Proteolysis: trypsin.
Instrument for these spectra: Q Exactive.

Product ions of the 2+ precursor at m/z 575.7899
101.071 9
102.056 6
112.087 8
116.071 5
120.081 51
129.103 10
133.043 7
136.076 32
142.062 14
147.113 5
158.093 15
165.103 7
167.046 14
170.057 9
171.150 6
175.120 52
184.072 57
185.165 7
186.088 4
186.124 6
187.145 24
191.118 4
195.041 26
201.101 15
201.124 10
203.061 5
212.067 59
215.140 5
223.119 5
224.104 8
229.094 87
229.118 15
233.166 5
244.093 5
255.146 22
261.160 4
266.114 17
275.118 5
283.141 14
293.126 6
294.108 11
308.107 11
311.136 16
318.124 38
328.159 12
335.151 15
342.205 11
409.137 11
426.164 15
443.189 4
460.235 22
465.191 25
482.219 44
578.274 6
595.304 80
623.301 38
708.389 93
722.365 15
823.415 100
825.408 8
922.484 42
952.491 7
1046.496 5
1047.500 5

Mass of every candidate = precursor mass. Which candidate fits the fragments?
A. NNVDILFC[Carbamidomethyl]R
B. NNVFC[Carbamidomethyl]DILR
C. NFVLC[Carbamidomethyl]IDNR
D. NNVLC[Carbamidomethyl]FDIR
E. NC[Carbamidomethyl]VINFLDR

The answer is A.

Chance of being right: 0.99
Assigned peaks:
- 823.415: y6
- 708.389: y5
- 229.094: b2
- 595.304: y4
- 212.067: b2-NH3
- 175.120: y1
- 120.081: imm(F)
- 482.219: y3
- 922.484: y7
- 318.124: y2-NH3
- 465.191: y3-NH3
- 311.136: b3-NH3
- 201.101: a2
- 426.164: b4-NH3
- 158.093: y1-NH3
- 335.151: y2
- 229.118: internal DI
- 328.159: b3
- 342.205: internal DIL
- 308.107: internal FC[Carbamidomethyl]
- 201.124: internal DI-CO
- 112.087: imm(R-NH3)
- 133.043: imm(C(cam))
- 578.274: y4-NH3
- 233.166: internal LF-CO
- 261.160: internal LF
- 443.189: b4